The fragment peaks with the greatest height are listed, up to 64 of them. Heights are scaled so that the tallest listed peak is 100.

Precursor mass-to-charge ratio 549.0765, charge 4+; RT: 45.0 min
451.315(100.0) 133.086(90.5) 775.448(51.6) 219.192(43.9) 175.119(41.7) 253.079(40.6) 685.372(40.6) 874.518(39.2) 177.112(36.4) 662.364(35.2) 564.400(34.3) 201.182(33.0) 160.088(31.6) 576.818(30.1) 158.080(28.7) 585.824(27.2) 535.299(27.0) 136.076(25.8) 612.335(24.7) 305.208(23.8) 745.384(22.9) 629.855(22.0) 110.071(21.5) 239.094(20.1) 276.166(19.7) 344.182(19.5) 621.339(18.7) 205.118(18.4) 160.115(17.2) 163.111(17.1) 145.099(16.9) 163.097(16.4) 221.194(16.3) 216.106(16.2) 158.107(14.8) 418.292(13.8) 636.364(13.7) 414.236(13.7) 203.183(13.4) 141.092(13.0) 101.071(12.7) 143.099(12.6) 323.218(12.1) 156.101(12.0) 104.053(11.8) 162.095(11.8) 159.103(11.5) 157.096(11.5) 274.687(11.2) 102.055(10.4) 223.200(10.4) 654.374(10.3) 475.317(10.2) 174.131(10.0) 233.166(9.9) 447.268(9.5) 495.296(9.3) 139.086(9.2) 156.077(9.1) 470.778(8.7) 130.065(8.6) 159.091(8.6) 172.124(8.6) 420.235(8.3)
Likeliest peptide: [iTRAQ8plex]-QGLSHLETAQIFLK[iTRAQ8plex], 0.99
Matched intensity: 28%
Measured neutral mass: 2192.277 Da
Peak identities: 451.315 -> y1; 685.372 -> b10++; 564.400 -> y2; 576.818 -> b8-H2O++; 585.824 -> b8++; 535.299 -> b7++; 612.335 -> b9-H2O++; 110.071 -> immonium H; 344.182 -> int LET; 621.339 -> b9++; 414.236 -> b5++; 101.071 -> immonium Q; 102.055 -> immonium E; 470.778 -> b6++

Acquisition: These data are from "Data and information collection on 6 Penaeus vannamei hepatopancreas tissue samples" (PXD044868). The sample was taken from Penaeus vannamei. Digestion enzyme: trypsin. The mass spectrometer used for acquisition was Q Exactive HF.